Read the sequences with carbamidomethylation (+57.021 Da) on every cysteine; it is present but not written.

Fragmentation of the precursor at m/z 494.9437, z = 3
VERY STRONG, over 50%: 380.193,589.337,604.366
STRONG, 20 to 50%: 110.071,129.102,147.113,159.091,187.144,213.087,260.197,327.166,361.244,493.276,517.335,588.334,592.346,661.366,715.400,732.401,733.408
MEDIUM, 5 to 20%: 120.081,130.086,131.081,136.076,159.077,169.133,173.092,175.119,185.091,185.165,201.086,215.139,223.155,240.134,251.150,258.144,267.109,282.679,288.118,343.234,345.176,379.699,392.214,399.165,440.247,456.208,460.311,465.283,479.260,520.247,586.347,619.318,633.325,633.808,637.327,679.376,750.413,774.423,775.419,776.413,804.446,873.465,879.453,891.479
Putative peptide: LEHIVSAESGVTLK 99%
PTMs: none
Bond coverage: 11 of 13
Precursor neutral mass: 1481.809 Da
Order taken from the database: L1-H3
What each peak is:
m/z 147.113: y1
m/z 260.197: y2
m/z 361.244: y3
m/z 460.311: y4
m/z 517.335: y5
m/z 604.366: y6
m/z 733.408: y7
m/z 804.446: y8
m/z 891.479: y9
m/z 380.193: b3
m/z 493.276: b4
m/z 592.346: b5
m/z 679.376: b6
m/z 750.413: b7
m/z 879.453: b8
m/z 129.102: y1-H2O
m/z 130.086: y1-NH3
m/z 343.234: y3-H2O
m/z 715.400: y7-H2O
m/z 873.465: y9-H2O
m/z 661.366: b6-H2O
m/z 732.401: b7-H2O
m/z 215.139: a2
m/z 465.283: a4
m/z 131.081: int(SA-CO)
m/z 159.077: int(SA)
m/z 173.092: int(AE-CO)
m/z 201.086: int(AE)
m/z 223.155: int(HI-CO)
m/z 240.134: int(VSA-H2O)
m/z 251.150: int(HI)
m/z 258.144: int(VSA)
m/z 267.109: int(EH)
m/z 288.118: int(SAE)
m/z 345.176: int(SGVT)
m/z 479.260: int(EHIV)
m/z 110.071: immonium H

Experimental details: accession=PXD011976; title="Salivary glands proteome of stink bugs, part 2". The biological source of the sample is Nezara viridula. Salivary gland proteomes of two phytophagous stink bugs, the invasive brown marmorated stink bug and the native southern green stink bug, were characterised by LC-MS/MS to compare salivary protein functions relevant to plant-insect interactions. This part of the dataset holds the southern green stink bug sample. Recorded for this sample: material: salivary glands; sex and stage: mature female; extract: soluble protein extract, trypsin digest. Enzyme used for proteolysis: trypsin. The instrument used was Q Exactive Plus.